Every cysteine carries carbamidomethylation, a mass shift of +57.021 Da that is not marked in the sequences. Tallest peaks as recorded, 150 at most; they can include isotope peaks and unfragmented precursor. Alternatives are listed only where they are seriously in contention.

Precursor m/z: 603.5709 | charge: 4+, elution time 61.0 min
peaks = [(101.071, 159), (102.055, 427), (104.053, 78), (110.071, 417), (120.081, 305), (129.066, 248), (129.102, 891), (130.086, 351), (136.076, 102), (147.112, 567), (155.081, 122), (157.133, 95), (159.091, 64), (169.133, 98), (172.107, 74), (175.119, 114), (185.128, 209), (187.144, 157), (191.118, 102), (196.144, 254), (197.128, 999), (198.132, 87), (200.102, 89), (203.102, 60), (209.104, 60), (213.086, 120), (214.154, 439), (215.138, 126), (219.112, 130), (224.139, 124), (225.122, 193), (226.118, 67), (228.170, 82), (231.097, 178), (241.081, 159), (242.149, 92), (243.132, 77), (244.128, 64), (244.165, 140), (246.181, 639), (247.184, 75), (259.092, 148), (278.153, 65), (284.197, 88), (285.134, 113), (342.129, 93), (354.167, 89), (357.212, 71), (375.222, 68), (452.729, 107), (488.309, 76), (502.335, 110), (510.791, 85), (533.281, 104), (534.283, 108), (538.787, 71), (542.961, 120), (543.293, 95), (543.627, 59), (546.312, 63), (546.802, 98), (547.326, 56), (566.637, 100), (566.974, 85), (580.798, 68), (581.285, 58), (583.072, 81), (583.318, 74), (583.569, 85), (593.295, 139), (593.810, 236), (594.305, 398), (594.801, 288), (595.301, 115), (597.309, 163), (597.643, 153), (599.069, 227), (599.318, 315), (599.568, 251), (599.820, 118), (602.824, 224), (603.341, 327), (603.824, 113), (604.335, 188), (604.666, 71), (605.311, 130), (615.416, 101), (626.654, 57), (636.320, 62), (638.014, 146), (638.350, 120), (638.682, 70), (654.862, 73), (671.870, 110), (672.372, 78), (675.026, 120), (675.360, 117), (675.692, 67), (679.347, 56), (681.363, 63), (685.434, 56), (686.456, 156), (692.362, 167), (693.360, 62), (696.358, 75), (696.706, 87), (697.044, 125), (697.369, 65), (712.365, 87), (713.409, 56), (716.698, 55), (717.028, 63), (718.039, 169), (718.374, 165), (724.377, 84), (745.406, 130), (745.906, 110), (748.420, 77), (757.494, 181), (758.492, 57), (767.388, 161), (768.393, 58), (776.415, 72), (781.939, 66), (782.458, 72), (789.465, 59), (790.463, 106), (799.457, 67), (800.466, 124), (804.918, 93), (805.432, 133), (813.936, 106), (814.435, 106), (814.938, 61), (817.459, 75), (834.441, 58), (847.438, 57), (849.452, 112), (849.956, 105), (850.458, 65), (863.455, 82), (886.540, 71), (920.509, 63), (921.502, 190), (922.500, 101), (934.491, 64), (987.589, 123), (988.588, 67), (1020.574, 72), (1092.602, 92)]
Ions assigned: 147.112 = y1 +K | 246.181 = y2 +V | 375.222 = y3 +E | 488.309 = y4 +L | 748.420 = y6 +M[+15.9949]L | 863.455 = y7 +D | 1092.602 = y9 +TK | 546.802 = y9(2+) | 671.870 = y11(2+) +HL | 745.406 = y12(2+) +F | 813.936 = y13(2+) +H | 542.961 = y13(3+) | 849.452 = y14(2+) +A | 566.637 = y14(3+) | 638.014 = y16(3+) +TL | 242.149 = b2 +QI | 129.102 = y1-H2O | 130.086 = y1-NH3 | 228.170 = y2-H2O | 357.212 = y3-H2O | 799.457 = y7-CH4SO | 713.409 = y12-CH4SO(2+) | 781.939 = y13-CH4SO(2+) | 805.432 = y13-NH3(2+) | 817.459 = y14-CH4SO(2+) | 224.139 = b2-H2O | 225.122 = b2-NH3 | 354.167 = b3-NH3 | 696.358 = b6-H2O | 767.388 = b7-H2O | 452.729 = b8-H2O(2+) | 101.071 = a1 | 214.154 = a2 | 599.069 = prec-H2O(4+) | 599.318 = prec-NH3(4+) | 102.055 = immonium E | 104.053 = immonium M | 110.071 = immonium H | 120.081 = immonium F | 247.184 = y2 13C | 543.293 = y13(3+) 13C | 543.627 = y13(3+) 13C2 | 566.974 = y14(3+) 13C | 599.568 = prec-NH3(4+) 13C | 599.820 = prec-NH3(4+) 13C2 | 638.350 = y16(3+) 13C | 638.682 = y16(3+) 13C2 | 672.372 = y11(2+) 13C | 745.906 = y12(2+) 13C | 768.393 = b7-H2O 13C | 814.435 = y13(2+) 13C | 814.938 = y13(2+) 13C2 | 849.956 = y14(2+) 13C | 850.458 = y14(2+) 13C2
Top hit: QIEETLAHFHLTKDM[+15.9949]LLEVK (high)
Molecular formula: C108H175N27O33S; Error: -0.9 ppm; Share of listed intensity explained: 43%; Cleavages seen: 13 of 19; From protein: Hexokinase-1 (HK1, P19367); Residues: 469-488; Species: Homo sapiens; Residues whose order the peaks leave open: Q1-I2, T5-L6, H10-L11, T12-K13, M15-L16

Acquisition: Sample species: Homo sapiens. Experimental condition: material: ejaculated spermatozoa. The protease used was trypsin. Fragmentation was carried out by HCD.